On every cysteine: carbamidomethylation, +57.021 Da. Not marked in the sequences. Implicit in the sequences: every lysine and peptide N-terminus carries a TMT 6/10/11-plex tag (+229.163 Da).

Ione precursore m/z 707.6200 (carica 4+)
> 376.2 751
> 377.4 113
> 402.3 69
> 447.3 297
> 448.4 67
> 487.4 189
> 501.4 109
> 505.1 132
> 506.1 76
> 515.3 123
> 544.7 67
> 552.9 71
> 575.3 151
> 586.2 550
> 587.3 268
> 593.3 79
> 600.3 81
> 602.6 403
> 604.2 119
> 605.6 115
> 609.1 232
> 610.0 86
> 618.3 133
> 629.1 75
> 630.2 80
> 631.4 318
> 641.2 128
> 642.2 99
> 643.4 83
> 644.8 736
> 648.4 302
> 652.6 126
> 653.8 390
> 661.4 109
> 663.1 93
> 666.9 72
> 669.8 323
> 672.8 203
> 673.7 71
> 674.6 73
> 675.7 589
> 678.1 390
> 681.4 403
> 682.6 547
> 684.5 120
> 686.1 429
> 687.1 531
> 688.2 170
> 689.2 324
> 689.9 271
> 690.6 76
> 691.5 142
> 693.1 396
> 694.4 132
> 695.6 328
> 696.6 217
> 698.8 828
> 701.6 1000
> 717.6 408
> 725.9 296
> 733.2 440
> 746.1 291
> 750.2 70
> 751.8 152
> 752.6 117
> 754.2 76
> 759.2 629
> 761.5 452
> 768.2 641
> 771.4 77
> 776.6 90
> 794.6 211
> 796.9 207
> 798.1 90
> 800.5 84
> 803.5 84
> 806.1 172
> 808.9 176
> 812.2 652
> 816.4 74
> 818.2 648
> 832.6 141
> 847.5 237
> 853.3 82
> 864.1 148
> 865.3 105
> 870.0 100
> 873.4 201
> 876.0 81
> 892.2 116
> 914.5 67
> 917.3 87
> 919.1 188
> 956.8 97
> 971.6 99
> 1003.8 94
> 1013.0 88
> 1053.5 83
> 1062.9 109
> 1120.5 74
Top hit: QTTAPATM[Oxidation]STAASGTTMGLVEQAK 0.99
Mods: oxidation on M8
Theoretical neutral mass: 2826.4509 Da
Cleavages seen: 11 of 23
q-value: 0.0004
Protein: Calcium/calmodulin-dependent protein kinase type II subunit beta (Camk2b, P28652)
Residues: 319-342
Assigned peaks:
y1: 376.2
y1 isotope: 377.4
y5^2: 402.3
y2: 447.3
y2 isotope: 448.4
y8^2: 552.9
y3: 575.3
b4: 631.4
b12^2: 689.2
y12^2: 725.9
b13^2: 733.2
y13^2 or b14^2: 761.5
y14^2: 796.9
y5: 803.5
b15^2: 812.2
y15^2: 847.5
b19^2: 1013.0

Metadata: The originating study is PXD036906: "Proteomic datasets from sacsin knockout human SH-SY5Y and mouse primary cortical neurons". Taxonomy: Mus musculus. Digested with trypsin. MS2 fragmentation method: CID. Fragments were measured at unit resolution, so match them within 0.5 m/z.